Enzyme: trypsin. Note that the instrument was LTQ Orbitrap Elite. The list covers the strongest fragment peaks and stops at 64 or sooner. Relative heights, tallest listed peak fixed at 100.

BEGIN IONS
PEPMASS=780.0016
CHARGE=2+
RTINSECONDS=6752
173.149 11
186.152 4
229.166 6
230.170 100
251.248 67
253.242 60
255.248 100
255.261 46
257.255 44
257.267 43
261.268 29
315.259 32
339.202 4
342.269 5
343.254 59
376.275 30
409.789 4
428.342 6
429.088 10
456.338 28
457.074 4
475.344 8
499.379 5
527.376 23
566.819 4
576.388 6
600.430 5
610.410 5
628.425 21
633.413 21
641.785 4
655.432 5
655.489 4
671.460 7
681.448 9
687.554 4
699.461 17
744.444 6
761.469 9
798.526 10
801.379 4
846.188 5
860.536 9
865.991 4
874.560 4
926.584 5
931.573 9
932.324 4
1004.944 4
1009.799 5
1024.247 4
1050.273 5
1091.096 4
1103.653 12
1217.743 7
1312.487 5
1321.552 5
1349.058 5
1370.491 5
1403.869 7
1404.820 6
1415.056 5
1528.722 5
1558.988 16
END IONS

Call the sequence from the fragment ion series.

Neutral precursor mass: 1557.989 Da, from m/z 780.0016 at charge 2+.

y ions, from the C-terminus, starting at water plus a proton (19.018):
y1 376.275: +357.257 = K(+229.16)
y2 475.344: +99.069 = V
y3 576.388: +101.044 = T
y4 633.413: +57.025 = G
y5 761.469: +128.056 = Q
y6 860.536: +99.067 = V
y7 931.573: +71.037 = A
y9 1103.653: +172.080 = tentatively A + T, order unknown
Remaining mass between the last y ion and MH+: 455.34 = tentatively L/I + L/I, after taking off the terminal +229.16

b series (read from the N-terminus; start 1.007, a proton):
b1 343.254: +342.247 = L/I with the terminal +229.16
b2 456.338: +113.084 = L/I
b3 527.376: +71.038 = A
b4 628.425: +101.049 = T
b5 699.461: +71.036 = A
b6 798.526: +99.065 = V
b7 926.584: +128.058 = Q

Matched to [+229.1629]-IIATAVQGTVK[+229.1629], 1557.986 Da calc. Caveat: nothing in these steps tells L from I.

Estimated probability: 99%
Fragment annotation: 230.170 [intact tag]; 315.259 [a1]; 343.254 [b1]; 376.275 [y1]; 428.342 [a2]; 456.338 [b2]; 475.344 [y2]; 499.379 [a3]; 527.376 [b3]; 576.388 [y3]; 600.430 [a4]; 610.410 [b4-H2O]; 628.425 [b4]; 633.413 [y4]; 671.460 [a5]; 681.448 [b5-H2O]; 699.461 [b5]; 744.444 [y5-NH3]; 761.469 [y5]; 798.526 [b6]; 860.536 [y6]; 926.584 [b7]; 931.573 [y7]; 1103.653 [y9]; 1558.988 [prec]